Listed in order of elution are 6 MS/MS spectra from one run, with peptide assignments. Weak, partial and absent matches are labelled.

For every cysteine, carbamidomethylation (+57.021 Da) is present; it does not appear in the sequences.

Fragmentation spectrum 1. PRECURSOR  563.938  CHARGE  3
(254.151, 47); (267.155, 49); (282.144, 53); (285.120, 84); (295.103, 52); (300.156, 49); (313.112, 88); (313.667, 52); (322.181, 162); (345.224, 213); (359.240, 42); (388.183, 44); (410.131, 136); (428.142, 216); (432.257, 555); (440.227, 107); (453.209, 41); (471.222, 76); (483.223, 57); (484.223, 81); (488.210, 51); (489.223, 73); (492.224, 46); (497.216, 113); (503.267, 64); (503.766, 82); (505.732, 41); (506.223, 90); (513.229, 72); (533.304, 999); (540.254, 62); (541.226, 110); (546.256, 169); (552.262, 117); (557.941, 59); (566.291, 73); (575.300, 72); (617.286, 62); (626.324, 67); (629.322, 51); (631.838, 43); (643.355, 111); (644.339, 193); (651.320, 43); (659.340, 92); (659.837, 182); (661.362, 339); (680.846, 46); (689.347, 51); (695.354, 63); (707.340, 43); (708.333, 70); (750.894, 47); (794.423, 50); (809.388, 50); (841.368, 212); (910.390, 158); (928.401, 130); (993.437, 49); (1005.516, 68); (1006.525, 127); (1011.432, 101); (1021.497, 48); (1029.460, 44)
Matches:
* AN[Ammonia-loss]GSDIKGDSTQTSLGR	70%
* other	30%
Peak assignments:
ion	m/z
y_5++	267.155
a_4	285.120
b_4-H2O	295.103
b_4	313.112
y_6-H2O++	322.181
y_3	345.224
internal KGDS	388.183
b_5-H2O	410.131
b_5	428.142
y_4	432.257
b_11-H2O++	506.223
a_6	513.229
y_5	533.304
b_6	541.226
precursor-H2O+++	557.941
y_11-H2O++	566.291
y_11++	575.300
y_12++	631.838
y_6-H2O	643.355
y_6-NH3	644.339
y_6	661.362
y_13++	689.347
b_8-H2O	708.333
b_9	841.368
b_10-H2O	910.390
b_10	928.401
b_11-H2O	1011.432
y_10	1021.497

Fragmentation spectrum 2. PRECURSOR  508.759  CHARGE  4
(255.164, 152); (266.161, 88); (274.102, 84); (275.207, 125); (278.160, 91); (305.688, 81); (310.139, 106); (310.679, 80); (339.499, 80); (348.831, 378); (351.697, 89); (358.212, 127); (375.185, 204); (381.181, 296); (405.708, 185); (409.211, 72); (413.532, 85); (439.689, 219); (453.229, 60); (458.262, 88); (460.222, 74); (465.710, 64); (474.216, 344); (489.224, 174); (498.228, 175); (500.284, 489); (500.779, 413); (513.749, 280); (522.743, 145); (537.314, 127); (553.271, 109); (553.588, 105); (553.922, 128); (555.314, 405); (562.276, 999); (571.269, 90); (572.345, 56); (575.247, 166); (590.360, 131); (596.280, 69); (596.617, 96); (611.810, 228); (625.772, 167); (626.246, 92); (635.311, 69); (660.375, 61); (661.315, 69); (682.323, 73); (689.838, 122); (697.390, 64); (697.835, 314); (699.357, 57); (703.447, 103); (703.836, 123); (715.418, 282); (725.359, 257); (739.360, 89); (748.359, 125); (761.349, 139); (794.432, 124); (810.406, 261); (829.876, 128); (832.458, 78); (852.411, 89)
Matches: unassigned

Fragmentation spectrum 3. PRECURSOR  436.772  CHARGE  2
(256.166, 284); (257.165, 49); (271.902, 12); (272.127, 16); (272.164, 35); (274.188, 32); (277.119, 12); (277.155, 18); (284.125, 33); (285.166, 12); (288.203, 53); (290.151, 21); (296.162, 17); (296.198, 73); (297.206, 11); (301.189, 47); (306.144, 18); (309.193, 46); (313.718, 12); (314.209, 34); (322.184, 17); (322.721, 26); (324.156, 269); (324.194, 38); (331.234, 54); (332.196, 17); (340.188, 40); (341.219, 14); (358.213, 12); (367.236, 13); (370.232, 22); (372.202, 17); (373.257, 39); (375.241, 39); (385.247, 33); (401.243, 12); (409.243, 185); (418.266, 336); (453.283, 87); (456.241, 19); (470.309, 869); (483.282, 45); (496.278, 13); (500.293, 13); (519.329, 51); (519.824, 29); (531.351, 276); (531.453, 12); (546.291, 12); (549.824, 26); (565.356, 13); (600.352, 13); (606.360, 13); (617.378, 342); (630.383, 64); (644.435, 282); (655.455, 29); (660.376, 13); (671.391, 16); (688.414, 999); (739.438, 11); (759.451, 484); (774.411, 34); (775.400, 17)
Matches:
* LAAFPVVR	99%
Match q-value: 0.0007
Peak assignments:
ion	m/z
b_3	256.166
y_2-NH3	257.165
y_2	274.188
internal AAF	290.151
internal PVV	296.198
y_5++	309.193
y_3	373.257
y_4-NH3	453.283
y_4	470.309
y_5-NH3	600.352
y_5	617.378
y_6-NH3	671.391
y_6	688.414
y_7	759.451

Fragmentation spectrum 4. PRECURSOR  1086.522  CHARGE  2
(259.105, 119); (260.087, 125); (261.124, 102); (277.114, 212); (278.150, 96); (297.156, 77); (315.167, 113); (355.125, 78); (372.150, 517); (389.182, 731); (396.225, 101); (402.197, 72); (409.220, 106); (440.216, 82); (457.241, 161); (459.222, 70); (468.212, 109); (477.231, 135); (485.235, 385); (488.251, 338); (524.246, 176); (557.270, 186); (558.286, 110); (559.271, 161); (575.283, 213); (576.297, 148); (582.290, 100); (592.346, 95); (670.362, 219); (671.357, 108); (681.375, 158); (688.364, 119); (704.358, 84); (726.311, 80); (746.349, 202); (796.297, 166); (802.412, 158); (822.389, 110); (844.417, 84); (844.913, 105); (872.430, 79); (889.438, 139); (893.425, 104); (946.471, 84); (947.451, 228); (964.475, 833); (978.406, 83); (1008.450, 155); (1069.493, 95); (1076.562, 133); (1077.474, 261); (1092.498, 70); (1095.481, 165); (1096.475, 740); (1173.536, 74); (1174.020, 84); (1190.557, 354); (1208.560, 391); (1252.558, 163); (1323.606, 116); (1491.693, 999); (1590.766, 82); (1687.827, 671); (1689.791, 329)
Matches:
* NAADLPVPAAGVPCISN[Deamidated]DSFR	98%
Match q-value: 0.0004
Peak assignments:
ion	m/z
internal PAAG	297.156
b_4-NH3	355.125
b_4	372.150
internal PAAGV	396.225
y_3	409.220
a_5	457.241
b_5-NH3	468.212
b_5	485.235
y_4	524.246
b_6	582.290
y_6	726.311
y_14++	746.349
y_16++	844.417
y_16++ 13C	844.913
b_12	1076.562
y_9	1096.475
y_11	1252.558
y_12	1323.606
y_14	1491.693
y_15	1590.766
y_16	1687.827

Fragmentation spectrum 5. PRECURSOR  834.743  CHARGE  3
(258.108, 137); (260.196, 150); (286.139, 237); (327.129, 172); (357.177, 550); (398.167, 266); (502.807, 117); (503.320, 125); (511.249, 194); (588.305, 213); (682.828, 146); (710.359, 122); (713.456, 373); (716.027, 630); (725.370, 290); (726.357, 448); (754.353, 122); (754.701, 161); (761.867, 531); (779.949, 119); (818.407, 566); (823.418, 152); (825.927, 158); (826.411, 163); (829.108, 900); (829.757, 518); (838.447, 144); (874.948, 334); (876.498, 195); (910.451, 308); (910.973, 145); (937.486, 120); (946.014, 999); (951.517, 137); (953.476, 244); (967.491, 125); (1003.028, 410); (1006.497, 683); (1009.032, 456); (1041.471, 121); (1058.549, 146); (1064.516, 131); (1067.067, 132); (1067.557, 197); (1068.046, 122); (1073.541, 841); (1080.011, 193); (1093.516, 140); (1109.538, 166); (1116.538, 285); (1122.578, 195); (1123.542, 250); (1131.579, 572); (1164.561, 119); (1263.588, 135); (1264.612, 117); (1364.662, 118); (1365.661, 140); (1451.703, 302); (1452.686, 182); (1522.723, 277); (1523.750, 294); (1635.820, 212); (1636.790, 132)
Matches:
* AGLDPN[Deamidated]NALLASTFYDLHTQSPR	90%
* AGLDPNN[Deamidated]ALLASTFYDLHTQSPR	5%
Positional isomers that this scan does not fully resolve.
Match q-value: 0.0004
Peak assignments, assuming the first:
ion	m/z
internal GLD	286.139
internal PN[Deamidated]N	327.129
b_4	357.177
internal PN[Deamidated]NA	398.167
internal PN[Deamidated]NAL	511.249
y_5	588.305
y_11++	682.828
y_6	725.370
y_12++	726.357
y_13++	761.867
y_14++	818.407
y_7	838.447
y_15++	874.948
y_8	953.476
y_17++	967.491
y_19-H2O++	1064.516
y_19++	1073.541
y_9	1116.538
b_22++	1164.561
y_10	1263.588
y_11	1364.662
y_11 13C	1365.661
y_12	1451.703
y_13	1522.723
y_14	1635.820

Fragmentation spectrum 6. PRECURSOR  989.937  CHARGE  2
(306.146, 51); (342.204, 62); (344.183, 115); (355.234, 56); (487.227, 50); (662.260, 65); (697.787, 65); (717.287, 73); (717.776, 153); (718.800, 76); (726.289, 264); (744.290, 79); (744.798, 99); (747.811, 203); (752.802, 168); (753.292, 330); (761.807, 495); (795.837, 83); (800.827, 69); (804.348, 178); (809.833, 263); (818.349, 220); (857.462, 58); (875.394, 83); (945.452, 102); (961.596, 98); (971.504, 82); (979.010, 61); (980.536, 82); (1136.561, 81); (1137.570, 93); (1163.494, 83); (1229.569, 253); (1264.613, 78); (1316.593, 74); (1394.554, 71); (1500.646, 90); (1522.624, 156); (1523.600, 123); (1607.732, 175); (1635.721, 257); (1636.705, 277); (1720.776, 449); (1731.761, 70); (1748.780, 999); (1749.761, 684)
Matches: no peptide assigned

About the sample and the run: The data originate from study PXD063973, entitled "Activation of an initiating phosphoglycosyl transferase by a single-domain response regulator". In terms of species, the sample is from Myxococcus xanthus DK 1622. Conditions of this sample: strain: DK1622 background; material: cells. Digested with trypsin. Spectra were acquired by HCD fragmentation; the instrument was Orbitrap Exploris 480.